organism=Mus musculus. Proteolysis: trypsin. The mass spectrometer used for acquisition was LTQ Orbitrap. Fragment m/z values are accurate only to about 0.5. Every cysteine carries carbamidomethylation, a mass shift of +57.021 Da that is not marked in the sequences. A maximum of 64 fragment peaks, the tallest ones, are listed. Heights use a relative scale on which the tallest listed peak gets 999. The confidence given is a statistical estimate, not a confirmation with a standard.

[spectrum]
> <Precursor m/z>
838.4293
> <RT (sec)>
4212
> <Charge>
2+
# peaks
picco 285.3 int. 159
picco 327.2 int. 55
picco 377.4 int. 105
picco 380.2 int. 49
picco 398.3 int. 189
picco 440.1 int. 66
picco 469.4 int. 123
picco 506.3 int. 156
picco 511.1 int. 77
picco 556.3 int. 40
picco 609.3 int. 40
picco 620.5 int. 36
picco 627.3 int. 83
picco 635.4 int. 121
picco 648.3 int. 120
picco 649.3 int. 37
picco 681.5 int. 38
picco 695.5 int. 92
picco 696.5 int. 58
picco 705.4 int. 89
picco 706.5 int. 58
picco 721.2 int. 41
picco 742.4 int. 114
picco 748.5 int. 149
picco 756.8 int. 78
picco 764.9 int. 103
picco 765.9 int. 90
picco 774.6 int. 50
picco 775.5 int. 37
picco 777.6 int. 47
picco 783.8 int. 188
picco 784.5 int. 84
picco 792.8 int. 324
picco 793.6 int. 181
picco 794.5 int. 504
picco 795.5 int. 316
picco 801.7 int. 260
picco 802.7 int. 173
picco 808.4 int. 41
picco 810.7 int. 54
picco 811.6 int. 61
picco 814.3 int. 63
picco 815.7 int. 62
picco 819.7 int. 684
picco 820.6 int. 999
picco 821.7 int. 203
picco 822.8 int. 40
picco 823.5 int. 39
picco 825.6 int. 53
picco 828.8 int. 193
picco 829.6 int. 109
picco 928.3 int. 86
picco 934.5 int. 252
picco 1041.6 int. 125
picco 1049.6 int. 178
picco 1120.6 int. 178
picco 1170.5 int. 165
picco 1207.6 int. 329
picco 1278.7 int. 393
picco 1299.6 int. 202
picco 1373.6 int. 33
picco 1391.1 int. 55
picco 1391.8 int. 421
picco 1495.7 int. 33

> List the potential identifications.
FHLASADWIEEPVR(+6.02) - 0.99

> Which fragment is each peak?
285.3 b2; 377.4 y3; 380.2 b3-H2O; 398.3 b3; 469.4 b4; 506.3 y4; 556.3 b5; 609.3 b6-H2O; 627.3 b6; 635.4 y5; 742.4 b7; 748.5 y6; 764.9 y13++; 829.6 parent-H2O++; 934.5 y7; 1041.6 b9; 1049.6 y8; 1120.6 y9; 1170.5 b10; 1207.6 y10; 1278.7 y11; 1299.6 b11; 1391.8 y12; 1495.7 b13